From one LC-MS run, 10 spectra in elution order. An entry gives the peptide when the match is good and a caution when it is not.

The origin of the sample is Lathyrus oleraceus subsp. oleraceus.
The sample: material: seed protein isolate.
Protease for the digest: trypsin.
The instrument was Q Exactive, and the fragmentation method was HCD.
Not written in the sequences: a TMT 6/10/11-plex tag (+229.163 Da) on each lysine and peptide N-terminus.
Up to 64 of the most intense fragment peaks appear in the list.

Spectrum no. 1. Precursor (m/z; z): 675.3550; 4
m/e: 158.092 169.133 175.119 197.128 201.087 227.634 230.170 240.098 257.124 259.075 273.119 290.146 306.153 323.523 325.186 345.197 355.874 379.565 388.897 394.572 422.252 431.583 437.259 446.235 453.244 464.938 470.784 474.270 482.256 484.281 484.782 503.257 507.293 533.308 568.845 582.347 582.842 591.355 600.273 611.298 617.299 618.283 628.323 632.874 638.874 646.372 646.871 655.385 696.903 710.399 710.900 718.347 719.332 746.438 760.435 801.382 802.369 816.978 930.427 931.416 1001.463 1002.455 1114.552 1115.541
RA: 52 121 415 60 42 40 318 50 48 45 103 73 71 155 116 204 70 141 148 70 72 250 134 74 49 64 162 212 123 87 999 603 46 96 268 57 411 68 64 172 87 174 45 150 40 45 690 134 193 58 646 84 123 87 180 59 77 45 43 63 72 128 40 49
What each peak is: 175.119: y1 +R | 290.146: y2 +D | 446.235: y4 +GV | 503.257: y5 +G | 618.283: y6 +N[+0.9840] | 719.332: y7 +T | 345.197: b1 +D | 482.256: b2 +H | 611.298: b3 +E | 306.153: b3^2 | 484.782: b4^2 +K | 323.523: b4^3 | 533.308: b5^2 +P | 355.874: b5^3 | 582.842: b6^2 +V | 388.897: b6^3 | 646.871: b7^2 +Q | 431.583: b7^3 | 710.900: b8^2 +Q | 474.270: b8^3 | 760.435: b9^2 +V | 507.293: b9^3 | 816.978: b10^2 +I | 158.092: y1-NH3 | 273.119: y2-NH3 | 600.273: y6-H2O | 802.369: y8-CH4SO | 931.416: y9-CH4SO | 169.133: internal-PV-CO | 197.128: internal-PV | 201.087: internal-AE | 257.124: internal-QQ | 325.186: internal-PVQ | 453.244: internal-PVQQ | 230.170: tag ion
Top candidate: DHEKPVQQVIAEM[+15.9949]TN[+0.9840]GGVDR (prob. 0.85); alternatively DHEKPVQQVIAEM[+15.9949]TNGGVDR selected as M+1 (prob. 0.10)
Cleavages seen: 16 of 19 | Protein match: Alcohol dehydrogenase 1 (KIW84_052486, A0A9D5AHH6)

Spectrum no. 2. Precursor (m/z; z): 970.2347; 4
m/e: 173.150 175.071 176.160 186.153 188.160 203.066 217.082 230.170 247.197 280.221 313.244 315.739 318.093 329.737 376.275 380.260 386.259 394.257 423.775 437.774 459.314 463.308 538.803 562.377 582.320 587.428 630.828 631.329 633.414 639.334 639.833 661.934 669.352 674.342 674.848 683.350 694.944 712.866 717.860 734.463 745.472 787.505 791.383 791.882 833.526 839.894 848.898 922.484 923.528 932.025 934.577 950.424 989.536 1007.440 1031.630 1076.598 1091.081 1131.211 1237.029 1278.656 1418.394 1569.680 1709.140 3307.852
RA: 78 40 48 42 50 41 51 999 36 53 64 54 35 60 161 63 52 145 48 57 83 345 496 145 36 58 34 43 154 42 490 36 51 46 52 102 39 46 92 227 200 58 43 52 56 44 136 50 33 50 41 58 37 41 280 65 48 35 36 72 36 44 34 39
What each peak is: 376.275: y1 +K | 463.308: y2 +S | 562.377: y3 +V | 633.414: y4 +A | 734.463: y5 +T | 833.526: y6 +V | 934.577: y7 +T | 1031.630: y8 +P | 694.944: y9^2 +K | 745.472: y10^2 +T | 932.025: y13^2 +EED | 989.536: y14^2 +D | 587.428: b1 +K | 329.737: b2^2 +A | 787.505: b3 +E | 394.257: b3^2 | 437.774: b4^2 +S | 1076.598: b6 +SD | 538.803: b6^2 | 582.320: b7^2 +S | 1278.656: b8 +D | 639.833: b8^2 | 683.350: b9^2 +S | 791.383: b11^2 +SE | 848.898: b12^2 +D | 1007.440: b15^2 +SDD | 630.828: b8-H2O^2 | 674.342: b9-H2O^2 | 717.860: b10-H2O^2 | 839.894: b12-H2O^2 | 175.071: internal-SS | 203.066: internal-SD | 217.082: internal-ES | 318.093: internal-DSD | 459.314: internal-TK | 230.170: tag ion | 631.329: b8-H2O^2 M+1 | 674.848: b9-H2O^2 M+1 | 791.882: b11^2 M+1
Top candidate: KAESSDSDSSEDSDDEEDTKPTVTAVSK selected as M+2 (prob. 0.99)
Cleavages seen: 22 of 27

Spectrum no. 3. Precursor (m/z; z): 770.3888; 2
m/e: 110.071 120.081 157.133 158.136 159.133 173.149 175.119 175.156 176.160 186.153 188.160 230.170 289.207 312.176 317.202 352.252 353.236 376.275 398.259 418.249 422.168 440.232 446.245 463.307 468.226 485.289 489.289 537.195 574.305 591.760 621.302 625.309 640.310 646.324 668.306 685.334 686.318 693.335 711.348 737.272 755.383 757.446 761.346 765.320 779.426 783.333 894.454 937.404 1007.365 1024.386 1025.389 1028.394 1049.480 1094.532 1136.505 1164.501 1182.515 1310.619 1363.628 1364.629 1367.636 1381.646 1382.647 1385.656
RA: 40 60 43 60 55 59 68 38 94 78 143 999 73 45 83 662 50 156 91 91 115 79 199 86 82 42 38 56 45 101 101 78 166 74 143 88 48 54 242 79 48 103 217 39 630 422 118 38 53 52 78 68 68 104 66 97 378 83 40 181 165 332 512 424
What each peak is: 376.275: y1 +K | 463.307: y2 +S | 757.446: y4 +FF | 894.454: y5 +D[+21.9819] | 1094.532: y7 +AE | 317.202: b1 +S | 446.245: b2 +E | 646.324: b4 +AE | 783.333: b5 +D[+21.9819] | 1164.501: b8 +FFS | 765.320: b5-H2O | 289.207: a1 | 418.249: a2 | 489.289: a3 | 1136.505: a8 | 120.081: immonium F | 230.170: tag ion
Top candidate: SEAEDFFSK and a sodium ion in place of a proton (+21.982 Da), position not fixed by the fragments (prob. 0.90)

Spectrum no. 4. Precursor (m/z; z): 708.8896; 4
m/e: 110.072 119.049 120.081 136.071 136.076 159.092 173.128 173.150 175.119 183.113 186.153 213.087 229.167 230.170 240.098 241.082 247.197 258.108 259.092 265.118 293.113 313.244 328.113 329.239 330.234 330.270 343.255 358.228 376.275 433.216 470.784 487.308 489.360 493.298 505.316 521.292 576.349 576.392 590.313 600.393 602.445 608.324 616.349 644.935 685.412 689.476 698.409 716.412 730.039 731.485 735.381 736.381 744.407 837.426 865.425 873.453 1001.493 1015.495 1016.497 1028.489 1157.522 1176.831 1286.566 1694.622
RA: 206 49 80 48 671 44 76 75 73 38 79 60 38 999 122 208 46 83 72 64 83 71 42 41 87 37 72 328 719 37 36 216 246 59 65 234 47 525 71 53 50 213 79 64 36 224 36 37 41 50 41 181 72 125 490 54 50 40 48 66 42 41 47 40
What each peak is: 376.275: y1 +K | 489.360: y2 +L | 576.392: y3 +S | 689.476: y4 +I | 644.935: y7^2 +KEL | 358.228: b1 +Q | 521.292: b2 +Y | 608.324: b3 +S | 736.381: b4 +Q | 865.425: b5 +E | 1028.489: b6 +Y | 1157.522: b7 +E | 1286.566: b8 +E | 1015.495: b12^2 | 590.313: b3-H2O | 330.234: a1 | 493.298: a2 | 837.426: a5 | 240.098: internal-QE-H2O | 241.082: internal-EE-H2O | 258.108: internal-QE | 259.092: internal-EE | 265.118: internal-EY-CO | 293.113: internal-EY | 487.308: internal-EK | 600.393: internal-KEL | 616.349: internal-EKE | 744.407: internal-EQEK | 136.076: immonium Y | 230.170: tag ion
Top candidate: QYSQEYEEQEKELISLK selected as M+1 (prob. 0.99)
Cleavages seen: 14 of 16 | Protein match: 60S ribosomal protein L7-4 (KIW84_076895, A0A9D4VZF6)

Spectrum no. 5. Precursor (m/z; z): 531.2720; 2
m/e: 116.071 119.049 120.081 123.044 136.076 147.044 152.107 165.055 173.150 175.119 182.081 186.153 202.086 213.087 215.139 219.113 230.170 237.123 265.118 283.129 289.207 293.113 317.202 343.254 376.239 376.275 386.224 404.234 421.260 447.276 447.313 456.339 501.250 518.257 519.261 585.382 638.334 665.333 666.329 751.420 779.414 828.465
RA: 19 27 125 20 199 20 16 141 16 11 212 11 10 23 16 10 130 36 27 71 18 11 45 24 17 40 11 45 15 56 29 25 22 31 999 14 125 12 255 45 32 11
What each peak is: 182.081: y1 +Y | 283.129: y2 +T | 317.202: b1 +S | 404.234: b2 +S | 519.261: b3 +D | 666.329: b4 +F | 779.414: b5 +L | 265.118: y2-H2O | 386.224: b2-H2O | 501.250: b3-H2O | 289.207: a1 | 376.239: a2 | 638.334: a4 | 751.420: a5 | 215.139: internal-LT | 120.081: immonium F | 136.076: immonium Y | 230.170: tag ion
Top candidate: SSDFLTY (prob. 0.99)
Cleavages seen: 6 of 6

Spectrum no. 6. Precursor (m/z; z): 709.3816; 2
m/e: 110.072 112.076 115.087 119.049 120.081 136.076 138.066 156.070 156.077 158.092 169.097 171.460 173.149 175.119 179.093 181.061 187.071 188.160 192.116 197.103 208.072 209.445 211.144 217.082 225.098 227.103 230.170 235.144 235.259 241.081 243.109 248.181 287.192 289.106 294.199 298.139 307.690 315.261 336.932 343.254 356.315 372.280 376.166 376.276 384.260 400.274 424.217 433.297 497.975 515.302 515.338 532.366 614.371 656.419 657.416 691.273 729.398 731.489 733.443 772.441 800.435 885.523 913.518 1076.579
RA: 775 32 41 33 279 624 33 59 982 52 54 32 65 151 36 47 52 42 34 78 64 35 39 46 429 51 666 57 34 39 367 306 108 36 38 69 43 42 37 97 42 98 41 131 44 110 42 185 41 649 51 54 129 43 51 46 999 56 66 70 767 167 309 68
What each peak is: 156.077: y1 +H | 243.109: y2 +S | 287.192: b1 +G | 400.274: b2 +L | 515.302: b3 +D | 614.371: b4 +V | 729.398: b5 +D | 800.435: b6 +A | 913.518: b7 +L | 1076.579: b8 +Y | 138.066: y1-H2O | 225.098: y2-H2O | 372.280: a2 | 772.441: a6 | 885.523: a7 | 187.071: internal-DA | 110.072: immonium H | 136.076: immonium Y | 230.170: tag ion
Top candidate: GLDVDALYVSH (prob. 0.99)
Cleavages seen: 10 of 10 | Protein match: 60S ribosomal protein L17B (KIW84_052879, A0A9D4WR25)

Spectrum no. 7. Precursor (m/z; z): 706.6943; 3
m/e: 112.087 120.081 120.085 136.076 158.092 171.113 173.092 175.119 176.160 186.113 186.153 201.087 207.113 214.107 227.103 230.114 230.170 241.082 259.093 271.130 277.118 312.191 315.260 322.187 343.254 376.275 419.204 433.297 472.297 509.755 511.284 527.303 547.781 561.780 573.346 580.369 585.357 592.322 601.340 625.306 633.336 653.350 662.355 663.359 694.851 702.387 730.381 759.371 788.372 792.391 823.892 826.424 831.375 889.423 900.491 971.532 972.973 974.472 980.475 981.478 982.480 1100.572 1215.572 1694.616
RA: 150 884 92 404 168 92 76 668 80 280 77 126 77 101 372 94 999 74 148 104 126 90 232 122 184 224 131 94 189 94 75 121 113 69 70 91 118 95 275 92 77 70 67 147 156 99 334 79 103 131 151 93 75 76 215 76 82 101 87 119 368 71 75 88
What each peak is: -
Top candidate: no reliable match

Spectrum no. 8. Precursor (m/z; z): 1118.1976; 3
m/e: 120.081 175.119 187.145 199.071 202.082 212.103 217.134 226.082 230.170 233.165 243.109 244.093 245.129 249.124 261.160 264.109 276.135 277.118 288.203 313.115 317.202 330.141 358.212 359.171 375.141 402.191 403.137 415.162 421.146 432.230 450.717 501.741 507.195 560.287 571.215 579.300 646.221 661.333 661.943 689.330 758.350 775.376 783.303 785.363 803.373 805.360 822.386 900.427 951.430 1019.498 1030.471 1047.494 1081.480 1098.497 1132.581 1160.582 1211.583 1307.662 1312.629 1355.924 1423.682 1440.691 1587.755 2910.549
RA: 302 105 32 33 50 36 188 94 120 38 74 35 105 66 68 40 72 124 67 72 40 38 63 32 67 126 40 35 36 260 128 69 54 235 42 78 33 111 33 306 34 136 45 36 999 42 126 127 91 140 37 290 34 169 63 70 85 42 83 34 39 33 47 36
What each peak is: 175.119: y1 +R | 288.203: y2 +I | 579.300: y5 +N[-17.0265]GH | 822.386: y7 +NE | 951.430: y8 +E | 1098.497: y9 +F | 1211.583: y10 +L | 1312.629: y11 +T | 1440.691: y12 +Q | 1587.755: y13 +F | 317.202: b1 +S | 432.230: b2 +D | 560.287: b3 +Q | 689.330: b4 +E | 803.373: b5 +N | 900.427: b6 +P | 1047.494: b7 +F | 1160.582: b8 +I | 805.360: y7-NH3 | 1081.480: y9-NH3 | 785.363: b5-H2O | 1030.471: b7-NH3 | 661.333: a4 | 775.376: a5 | 1019.498: a7 | 1132.581: a8 | 202.082: internal-SN | 212.103: internal-NP | 217.134: internal-PF-CO | 233.165: internal-FI-CO | 243.109: internal-NQ | 244.093: internal-DQ | 245.129: internal-PF | 249.124: internal-FE-CO | 261.160: internal-FI | 276.135: internal-QF | 277.118: internal-FE | 330.141: internal-SNQ | 358.212: internal-PFI | 359.171: internal-NPF | 421.146: internal-EN[-17.0265]GH | 120.081: immonium F | 230.170: tag ion
Top candidate: SDQENPFIFESNQFQTLFENEN[-17.0265]GHIR (prob. 0.60); alternatively SDQENPFIFESNQFQTLFEN[-17.0265]ENGHIR (prob. 0.10)

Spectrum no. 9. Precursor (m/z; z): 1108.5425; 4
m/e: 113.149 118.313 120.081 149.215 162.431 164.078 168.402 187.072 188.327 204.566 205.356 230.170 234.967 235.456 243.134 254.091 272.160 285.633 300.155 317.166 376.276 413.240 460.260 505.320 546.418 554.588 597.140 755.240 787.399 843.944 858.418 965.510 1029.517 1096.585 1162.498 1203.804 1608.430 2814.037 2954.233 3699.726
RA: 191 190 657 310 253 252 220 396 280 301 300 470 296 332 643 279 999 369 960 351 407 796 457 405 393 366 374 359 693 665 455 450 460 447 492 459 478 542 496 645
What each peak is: 460.260: b2 +TE | 858.418: b5 +PWD | 787.399: b10^2 | 843.944: b11^2 +I | 1029.517: b14^2 +IEE | 243.134: y2-H2O | 300.155: internal-GEI | 413.240: internal-GEII | 120.081: immonium F | 230.170: tag ion
Top candidate: TEPWDGKDGEIIEEDEFSLEELMGEDASSKDEL selected as M+1 (prob. 0.60)

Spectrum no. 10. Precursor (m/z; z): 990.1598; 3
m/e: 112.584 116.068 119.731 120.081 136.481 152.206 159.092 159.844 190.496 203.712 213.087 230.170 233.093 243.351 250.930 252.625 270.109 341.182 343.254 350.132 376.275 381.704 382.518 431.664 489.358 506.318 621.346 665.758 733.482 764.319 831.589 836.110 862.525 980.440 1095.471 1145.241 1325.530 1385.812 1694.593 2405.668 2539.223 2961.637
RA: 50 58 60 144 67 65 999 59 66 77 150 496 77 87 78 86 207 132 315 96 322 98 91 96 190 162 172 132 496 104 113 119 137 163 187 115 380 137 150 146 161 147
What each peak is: 376.275: y1 +K | 489.358: y2 +L | 733.482: y4 +PF | 862.525: y5 +E | 343.254: b1 +I | 506.318: b2 +Y | 621.346: b3 +D | 980.440: b6 +EDD | 1095.471: b7 +D | 1325.530: b9 +DD | 213.087: internal-PD | 270.109: internal-PDG | 120.081: immonium F | 159.092: immonium W | 230.170: tag ion
Top candidate: IYDEDDDDDWILPDGVEPFLK selected as M+1 (prob. 0.99)
Cleavages seen: 10 of 20 | Protein match: Pre-mRNA-processing-splicing factor 8A (KIW84_058326, A0A9D4X5L1)